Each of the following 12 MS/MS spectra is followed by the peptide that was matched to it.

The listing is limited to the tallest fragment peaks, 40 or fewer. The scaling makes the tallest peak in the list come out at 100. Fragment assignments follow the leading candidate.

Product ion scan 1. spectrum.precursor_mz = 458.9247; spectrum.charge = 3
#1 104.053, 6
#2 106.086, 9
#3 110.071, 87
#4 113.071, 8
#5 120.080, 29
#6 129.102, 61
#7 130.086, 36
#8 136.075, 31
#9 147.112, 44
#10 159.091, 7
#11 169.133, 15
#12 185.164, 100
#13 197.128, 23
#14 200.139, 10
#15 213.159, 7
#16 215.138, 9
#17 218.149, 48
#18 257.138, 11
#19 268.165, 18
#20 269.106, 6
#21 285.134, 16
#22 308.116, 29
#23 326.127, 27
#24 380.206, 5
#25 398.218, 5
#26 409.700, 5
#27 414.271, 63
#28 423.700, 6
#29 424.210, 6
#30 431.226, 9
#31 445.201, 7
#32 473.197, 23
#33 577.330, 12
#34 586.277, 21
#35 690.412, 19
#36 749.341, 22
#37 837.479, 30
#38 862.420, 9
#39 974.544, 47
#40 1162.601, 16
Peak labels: a2 185.164; immonium H 110.071; y4 414.271; y1-H2O 129.102; y2 218.149; y8 974.544; y1 147.112; y1-NH3 130.086; immonium Y 136.075; y7 837.479; immonium F 120.080; int(GMH) 326.127; int(GMHF) 473.197; int(PV) 197.128; y6 690.412; int(PVA) 268.165; int(HF) 285.134; y10 1162.601; int(PV-CO) 169.133; y5 577.330; int(HF-CO) 257.138; y2-H2O 200.139; int(YPVA) 431.226; b2 213.159; int(MH) 269.106; immonium M 104.053; int(HFI) 398.218
Peptide call: VIGMHFIYPVAK
P(correct): 99%
Not ruled out: none close
Modified residues: none
Calculated monoisotopic mass: 1373.7530 Da
Neutral mass: 1373.752 Da

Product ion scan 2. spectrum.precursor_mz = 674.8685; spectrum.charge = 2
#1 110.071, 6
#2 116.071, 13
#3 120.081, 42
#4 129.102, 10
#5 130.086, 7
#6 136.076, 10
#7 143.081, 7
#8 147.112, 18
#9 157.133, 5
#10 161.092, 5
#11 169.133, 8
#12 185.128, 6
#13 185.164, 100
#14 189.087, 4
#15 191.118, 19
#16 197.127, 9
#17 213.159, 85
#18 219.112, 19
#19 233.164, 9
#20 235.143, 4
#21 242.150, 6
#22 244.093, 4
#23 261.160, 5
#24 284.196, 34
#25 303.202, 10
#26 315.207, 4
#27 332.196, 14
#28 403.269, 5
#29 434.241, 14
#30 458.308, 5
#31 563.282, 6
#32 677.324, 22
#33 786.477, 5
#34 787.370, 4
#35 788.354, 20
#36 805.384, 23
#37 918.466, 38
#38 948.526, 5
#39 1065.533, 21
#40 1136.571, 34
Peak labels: a2 185.164; b2 213.159; immonium F 120.081; y8 918.466; y10 1136.571; b3 284.196; y7 805.384; y6 677.324; y9 1065.533; y7-NH3 788.354; int(AF) 219.112; int(AF-CO) 191.118; y1 147.112; int(LAF) 332.196; y4 434.241; y3 303.202; y1-H2O 129.102; int(FL-CO) 233.164; y1-NH3 130.086; int(LA) 185.128; y5 563.282; int(LQ) 242.150; int(FL) 261.160; int(LA-CO) 157.133; int(NE) 244.093; y7-H2O 787.370
Peptide call: VLAFLQNEMGVK
P(correct): 99%
Not ruled out: none close
Modified residues: none
Calculated monoisotopic mass: 1347.7221 Da
Neutral mass: 1347.722 Da

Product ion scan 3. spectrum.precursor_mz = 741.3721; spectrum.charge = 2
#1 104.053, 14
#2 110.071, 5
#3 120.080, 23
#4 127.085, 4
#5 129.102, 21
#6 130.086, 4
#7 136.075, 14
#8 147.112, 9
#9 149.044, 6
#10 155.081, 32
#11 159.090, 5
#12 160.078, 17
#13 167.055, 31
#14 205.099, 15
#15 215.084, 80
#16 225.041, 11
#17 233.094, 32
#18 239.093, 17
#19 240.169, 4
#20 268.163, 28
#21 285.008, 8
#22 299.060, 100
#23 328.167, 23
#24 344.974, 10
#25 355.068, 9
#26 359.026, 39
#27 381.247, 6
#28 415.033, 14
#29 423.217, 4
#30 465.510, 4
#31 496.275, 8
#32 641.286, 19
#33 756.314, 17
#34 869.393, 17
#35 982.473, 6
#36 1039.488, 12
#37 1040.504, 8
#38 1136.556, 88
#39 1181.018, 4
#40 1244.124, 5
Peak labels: y10 1136.556; b2-H2O 215.084; int(PG) 155.081; b2 233.094; int(IPG) 268.163; b3-H2O 328.167; immonium F 120.080; y1-H2O 129.102; y5 641.286; y6 756.314; y7 869.393; a2 205.099; immonium M 104.053; y9 1039.488; y1 147.112; y8 982.473; int(IPGL) 381.247; y3 423.217; int(PG-CO) 127.085; y1-NH3 130.086
Peptide call: MTIPGLIDSMFEK
P(correct): 99%
Not ruled out: none close
Modified residues: none
Calculated monoisotopic mass: 1480.7306 Da
Neutral mass: 1480.730 Da

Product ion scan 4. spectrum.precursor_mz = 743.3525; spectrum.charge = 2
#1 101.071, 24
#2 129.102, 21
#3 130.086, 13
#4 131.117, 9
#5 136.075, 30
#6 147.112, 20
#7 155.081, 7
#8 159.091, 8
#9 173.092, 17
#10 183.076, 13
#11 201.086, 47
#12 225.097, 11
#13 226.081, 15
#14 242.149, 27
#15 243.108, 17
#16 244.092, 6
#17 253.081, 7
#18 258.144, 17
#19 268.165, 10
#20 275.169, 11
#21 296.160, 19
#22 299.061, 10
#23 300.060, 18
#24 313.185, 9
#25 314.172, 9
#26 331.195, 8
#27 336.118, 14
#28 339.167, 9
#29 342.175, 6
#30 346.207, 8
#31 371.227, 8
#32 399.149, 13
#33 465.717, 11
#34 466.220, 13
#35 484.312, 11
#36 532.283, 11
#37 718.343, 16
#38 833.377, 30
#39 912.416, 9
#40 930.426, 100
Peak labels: y8 930.426; b2 201.086; y7 833.377; int(LQ) 242.149; immonium Q 101.071; y1-H2O 129.102; y1 147.112; b3-H2O 296.160; int(QN) 243.108; a2 173.092; y2-NH3 258.144; y6 718.343; b2-H2O 183.076; y8^2+ M+1 466.220; y1-NH3 130.086; int(PDGE) 399.149; y4 532.283; y8^2+ 465.717; y2 275.169; b3 314.172; int(ALQ) 313.185; y8-H2O 912.416; y3 346.207; immonium W 159.091
Peptide call: EALQNPDGEWAQK
P(correct): 99%
Not ruled out: none close
Modified residues: none
Calculated monoisotopic mass: 1484.6896 Da
Neutral mass: 1484.690 Da

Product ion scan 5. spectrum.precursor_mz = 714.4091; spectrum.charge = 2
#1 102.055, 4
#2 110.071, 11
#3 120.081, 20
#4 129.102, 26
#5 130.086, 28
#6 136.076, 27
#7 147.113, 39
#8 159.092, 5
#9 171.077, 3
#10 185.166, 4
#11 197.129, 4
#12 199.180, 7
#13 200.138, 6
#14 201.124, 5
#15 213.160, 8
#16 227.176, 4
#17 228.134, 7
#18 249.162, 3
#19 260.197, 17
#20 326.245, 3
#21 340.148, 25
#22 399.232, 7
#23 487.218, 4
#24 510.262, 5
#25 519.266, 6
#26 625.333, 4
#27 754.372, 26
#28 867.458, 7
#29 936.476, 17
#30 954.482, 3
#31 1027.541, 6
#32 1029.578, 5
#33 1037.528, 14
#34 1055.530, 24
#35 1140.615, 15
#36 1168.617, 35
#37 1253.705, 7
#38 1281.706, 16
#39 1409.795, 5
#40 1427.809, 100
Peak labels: p 1427.809; y1 147.113; b10 1168.617; y1-NH3 130.086; y1-H2O 129.102; b6 754.372; b9 1055.530; b8-H2O 936.476; y2 260.197; b11 1281.706; b9-H2O 1037.528; int(LI-CO) 199.180; b7 867.458; a11 1253.705; b3 399.232; a9 1027.541; b9-H2O^2+ 519.266; y9 1029.578; int(IS) 201.124; int(LI) 227.176; a1 102.055; b5 625.333; b8 954.482
Peptide call: [Acetyl]-SIRPEEISTLIK
P(correct): 99%
Not ruled out: none close
Modified residues: acetylation on the N-terminus
Calculated monoisotopic mass: 1426.8031 Da
Neutral mass: 1426.804 Da

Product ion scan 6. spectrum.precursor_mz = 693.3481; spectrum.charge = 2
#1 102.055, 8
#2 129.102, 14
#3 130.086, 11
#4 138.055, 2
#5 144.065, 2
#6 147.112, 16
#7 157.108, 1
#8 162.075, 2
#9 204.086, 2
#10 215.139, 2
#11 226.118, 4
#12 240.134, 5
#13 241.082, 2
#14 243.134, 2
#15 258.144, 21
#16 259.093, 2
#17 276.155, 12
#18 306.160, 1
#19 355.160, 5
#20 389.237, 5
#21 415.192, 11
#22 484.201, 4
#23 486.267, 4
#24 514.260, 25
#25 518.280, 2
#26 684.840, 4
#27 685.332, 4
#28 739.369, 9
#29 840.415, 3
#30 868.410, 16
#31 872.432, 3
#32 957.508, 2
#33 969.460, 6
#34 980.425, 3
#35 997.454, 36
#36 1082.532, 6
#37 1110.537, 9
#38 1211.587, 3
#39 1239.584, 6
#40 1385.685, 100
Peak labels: p 1385.685; b8 997.454; b4 514.260; y2-H2O 258.144; y1 147.112; b7 868.410; y1-H2O 129.102; y2 276.155; y1-NH3 130.086; b3 415.192; b6 739.369; b9 1110.537; immonium E 102.055; b10 1239.584; y9-H2O 1082.532; a8 969.460; y3 389.237; int(PQE) 355.160; int(PQ) 226.118; a4 486.267; int(PQEE) 484.201; p-NH3^2+ 684.840; y7 872.432; b8-NH3 980.425; a7 840.415; a10 1211.587; int(EE) 259.093; y4 518.280; int(EI-CO) 215.139; int(EI) 243.134; int(EE-H2O) 241.082; b5^2+ 306.160
Peptide call: REEVPQEEIEK
P(correct): 99%
Not ruled out: none close
Modified residues: none
Calculated monoisotopic mass: 1384.6834 Da
Neutral mass: 1384.682 Da

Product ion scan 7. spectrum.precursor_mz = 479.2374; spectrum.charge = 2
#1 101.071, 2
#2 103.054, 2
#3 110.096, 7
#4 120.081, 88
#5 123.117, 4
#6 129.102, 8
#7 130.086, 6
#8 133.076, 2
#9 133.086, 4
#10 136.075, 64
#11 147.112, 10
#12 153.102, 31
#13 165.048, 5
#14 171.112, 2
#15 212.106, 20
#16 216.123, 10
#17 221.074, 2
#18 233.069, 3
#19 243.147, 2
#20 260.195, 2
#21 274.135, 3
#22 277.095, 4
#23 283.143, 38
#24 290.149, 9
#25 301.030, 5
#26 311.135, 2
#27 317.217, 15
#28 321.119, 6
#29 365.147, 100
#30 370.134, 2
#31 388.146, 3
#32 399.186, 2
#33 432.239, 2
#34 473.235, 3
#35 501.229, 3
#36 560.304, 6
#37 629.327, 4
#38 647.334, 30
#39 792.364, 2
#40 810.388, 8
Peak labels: immonium F 120.081; immonium Y 136.075; a2 283.143; y7 647.334; y3 317.217; y1 147.112; y1-H2O 129.102; y8 810.388; y6 560.304; y1-NH3 130.086; y7-H2O 629.327; y2 260.195; y4 432.239; int(GL) 171.112; b2 311.135
Peptide call: FYSGADGLK
P(correct): 99%
Not ruled out: none close
Modified residues: none
Calculated monoisotopic mass: 956.4603 Da
Neutral mass: 956.460 Da

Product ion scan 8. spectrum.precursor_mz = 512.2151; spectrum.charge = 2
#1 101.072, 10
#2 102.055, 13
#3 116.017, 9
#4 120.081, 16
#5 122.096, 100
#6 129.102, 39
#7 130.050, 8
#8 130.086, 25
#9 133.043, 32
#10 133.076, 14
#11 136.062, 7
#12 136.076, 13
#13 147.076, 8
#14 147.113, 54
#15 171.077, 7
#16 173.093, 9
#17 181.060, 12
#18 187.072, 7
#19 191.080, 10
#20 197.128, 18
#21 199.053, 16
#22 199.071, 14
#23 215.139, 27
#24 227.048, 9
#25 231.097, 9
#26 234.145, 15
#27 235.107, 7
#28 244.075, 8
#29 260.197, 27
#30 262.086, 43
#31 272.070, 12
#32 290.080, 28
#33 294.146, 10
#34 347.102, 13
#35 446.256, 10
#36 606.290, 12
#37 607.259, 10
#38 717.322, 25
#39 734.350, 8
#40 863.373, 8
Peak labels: y1 147.113; a2 262.086; y1-H2O 129.102; a1 133.043; b2 290.080; y2 260.197; y6-NH3 717.322; y1-NH3 130.086; int(C[Carbamidomethyl]GE) 347.102; immonium E 102.055; b2-H2O 272.070; y5 606.290; y4 446.256; immonium Q 101.072; y6 734.350
Peptide call: C[Carbamidomethyl]EQC[Carbamidomethyl]GELK
P(correct): 99%
Not ruled out: none close
Modified residues: carbamidomethylation on C1 and carbamidomethylation on C4
Calculated monoisotopic mass: 1022.4161 Da
Neutral mass: 1022.416 Da

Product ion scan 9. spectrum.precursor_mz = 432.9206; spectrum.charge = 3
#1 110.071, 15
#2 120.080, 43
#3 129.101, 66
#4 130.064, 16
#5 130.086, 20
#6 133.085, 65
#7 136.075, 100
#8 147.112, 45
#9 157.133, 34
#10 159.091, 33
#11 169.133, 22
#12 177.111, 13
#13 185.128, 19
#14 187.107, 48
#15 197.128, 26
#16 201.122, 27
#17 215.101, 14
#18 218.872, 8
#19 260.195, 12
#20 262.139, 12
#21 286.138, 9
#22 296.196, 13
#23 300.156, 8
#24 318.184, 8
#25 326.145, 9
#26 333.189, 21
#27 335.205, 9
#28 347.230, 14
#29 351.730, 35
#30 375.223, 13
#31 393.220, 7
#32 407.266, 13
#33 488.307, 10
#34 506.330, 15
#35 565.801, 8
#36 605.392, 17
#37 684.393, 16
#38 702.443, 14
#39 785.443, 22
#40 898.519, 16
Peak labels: y1-H2O 129.101; y1 147.112; a2 157.133; y7 785.443; y1-NH3 130.086; b2 185.128; y8 898.519; y6 684.393; immonium H 110.071; y3 347.230; y2 260.195; int(TSH) 326.145; int(ADV) 286.138; b3 300.156; y7^2+ 393.220
Peptide call: LADVITSHLSLK
P(correct): 99%
Not ruled out: none close
Modified residues: none
Calculated monoisotopic mass: 1295.7449 Da
Neutral mass: 1295.740 Da

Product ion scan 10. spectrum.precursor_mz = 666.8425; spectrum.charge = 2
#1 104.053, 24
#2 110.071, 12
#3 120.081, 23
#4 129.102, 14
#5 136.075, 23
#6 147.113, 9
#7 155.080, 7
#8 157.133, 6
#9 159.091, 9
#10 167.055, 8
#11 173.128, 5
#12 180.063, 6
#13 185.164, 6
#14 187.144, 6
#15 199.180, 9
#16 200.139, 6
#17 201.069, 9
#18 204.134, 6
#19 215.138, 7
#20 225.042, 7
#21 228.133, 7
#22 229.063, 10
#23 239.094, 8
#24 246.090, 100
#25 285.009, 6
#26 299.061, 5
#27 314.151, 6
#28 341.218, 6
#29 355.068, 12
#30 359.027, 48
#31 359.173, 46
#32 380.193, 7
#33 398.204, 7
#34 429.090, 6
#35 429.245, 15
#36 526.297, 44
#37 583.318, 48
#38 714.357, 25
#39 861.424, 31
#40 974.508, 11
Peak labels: b2 246.090; y7 583.318; b3 359.173; y6 526.297; y9 861.424; y8 714.357; immonium M 104.053; immonium F 120.081; y5 429.245; y1-H2O 129.102; y10 974.508; b2-NH3 229.063; y1 147.113; int(PPGAG) 380.193; int(NL) 228.133; int(GP) 155.080; int(NLL) 341.218; y2 204.134; int(NL-CO) 200.139
Peptide call: MNLLFMGPPGAGK
P(correct): 99%
Not ruled out: none close
Modified residues: none
Calculated monoisotopic mass: 1331.6730 Da
Neutral mass: 1331.670 Da

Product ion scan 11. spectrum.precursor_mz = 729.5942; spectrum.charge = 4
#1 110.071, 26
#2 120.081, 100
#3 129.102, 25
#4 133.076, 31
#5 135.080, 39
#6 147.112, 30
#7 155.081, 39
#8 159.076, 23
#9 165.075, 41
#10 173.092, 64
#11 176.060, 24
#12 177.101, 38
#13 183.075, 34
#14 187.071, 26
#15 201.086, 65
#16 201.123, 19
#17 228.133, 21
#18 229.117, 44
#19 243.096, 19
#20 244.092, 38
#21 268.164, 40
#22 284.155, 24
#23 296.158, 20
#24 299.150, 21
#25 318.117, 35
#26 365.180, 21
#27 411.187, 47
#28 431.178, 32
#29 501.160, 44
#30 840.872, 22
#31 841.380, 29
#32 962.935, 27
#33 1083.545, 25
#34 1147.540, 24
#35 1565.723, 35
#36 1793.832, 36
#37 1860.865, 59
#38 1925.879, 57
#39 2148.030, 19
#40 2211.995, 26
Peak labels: immonium F 120.081; b2 201.086; a2 173.092; y17-CH4SO 1860.865; b4-H2O 411.187; int(DAG) 244.092; y16 1793.832; y14 1565.723; b2-H2O 183.075; y1 147.112; y15^2+ M+1 841.380; y17^2+ 962.935; immonium H 110.071; y20 2211.995; y1-H2O 129.102; y10 1147.540; y15^2+ 840.872; b3-H2O 296.158; y20-CH4SO 2148.030
Peptide call: EAIDAGFTSVMIDGSHHPIDENIAM[Oxidation]TK
P(correct): 90%
Not ruled out: none close
Modified residues: oxidation on M25
Calculated monoisotopic mass: 2914.3477 Da
Neutral mass: 2914.348 Da

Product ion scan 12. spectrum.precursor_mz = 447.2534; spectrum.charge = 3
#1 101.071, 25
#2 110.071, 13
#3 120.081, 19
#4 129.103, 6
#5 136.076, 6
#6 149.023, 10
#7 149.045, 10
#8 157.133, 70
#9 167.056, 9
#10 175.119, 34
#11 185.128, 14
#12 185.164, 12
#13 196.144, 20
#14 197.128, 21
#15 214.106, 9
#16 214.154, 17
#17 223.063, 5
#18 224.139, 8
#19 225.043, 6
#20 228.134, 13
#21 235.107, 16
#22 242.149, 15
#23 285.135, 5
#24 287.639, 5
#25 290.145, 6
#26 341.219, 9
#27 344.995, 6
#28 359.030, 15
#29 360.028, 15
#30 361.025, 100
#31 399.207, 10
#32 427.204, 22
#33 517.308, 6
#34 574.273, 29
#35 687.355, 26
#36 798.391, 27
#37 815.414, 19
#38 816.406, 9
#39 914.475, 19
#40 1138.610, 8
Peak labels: a2 157.133; y1 175.119; y4 574.273; y6-NH3 798.391; y5 687.355; immonium Q 101.071; y3 427.204; y7 914.475; immonium F 120.081; y6 815.414; int(LQ-CO) 214.154; int(LQ) 242.149; b2 185.128; immonium H 110.071; int(VQ) 228.134; y6-H2O^2+ 399.207; int(QLV) 341.219; y3^2+ 214.106; y2 290.145; y4^2+ 287.639; int(FH) 285.135
Peptide call: ALQLVQLFHDR
P(correct): 99%
Not ruled out: none close
Modified residues: none
Calculated monoisotopic mass: 1338.7408 Da
Neutral mass: 1338.738 Da

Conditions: Proteins were cut into peptides with trypsin. Recorded on Q Exactive. Fragments with a clear isotope pattern were recalculated as singly charged ions.